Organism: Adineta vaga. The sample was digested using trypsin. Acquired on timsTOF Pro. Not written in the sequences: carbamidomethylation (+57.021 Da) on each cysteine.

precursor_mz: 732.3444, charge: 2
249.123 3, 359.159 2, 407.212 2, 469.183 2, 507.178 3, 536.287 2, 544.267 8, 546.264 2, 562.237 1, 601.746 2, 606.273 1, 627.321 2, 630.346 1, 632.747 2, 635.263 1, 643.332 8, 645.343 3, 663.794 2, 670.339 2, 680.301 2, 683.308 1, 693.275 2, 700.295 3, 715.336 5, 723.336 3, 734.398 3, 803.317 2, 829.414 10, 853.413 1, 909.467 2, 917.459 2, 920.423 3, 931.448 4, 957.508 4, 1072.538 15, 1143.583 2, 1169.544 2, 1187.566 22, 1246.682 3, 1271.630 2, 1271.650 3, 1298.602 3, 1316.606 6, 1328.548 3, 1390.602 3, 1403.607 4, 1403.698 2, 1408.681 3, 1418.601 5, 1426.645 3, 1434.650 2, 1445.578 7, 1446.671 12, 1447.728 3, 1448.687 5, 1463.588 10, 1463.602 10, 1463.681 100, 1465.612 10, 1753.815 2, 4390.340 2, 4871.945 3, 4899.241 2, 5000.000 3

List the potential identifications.
FEDDKWVHTMR, almost certain, 99%

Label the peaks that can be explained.
249.123 is a2 | 359.159 is internal-DDK | 407.212 is y3 | 507.178 is b4 | 544.267 is y4 | 635.263 is b5 | 643.332 is y5 | 723.336 is precursor-H2O(2+) | 829.414 is y6 | 920.423 is b7 | 957.508 is y7 | 1072.538 is y8 | 1169.544 is y9-H2O | 1187.566 is y9 | 1298.602 is y10-H2O | 1316.606 is y10 | 1463.681 is precursor

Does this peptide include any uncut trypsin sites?
1 missed: after K5.

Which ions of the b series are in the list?
b4, b5 and b7.

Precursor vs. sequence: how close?
By calculation the m/z is 732.3404, which means an error of +5.4 ppm.

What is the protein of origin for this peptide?
Poly [ADP-ribose] polymerase (XAT740_LOCUS19800, A0A814R8C0, Adineta ricciae), residues 2472 to 2482.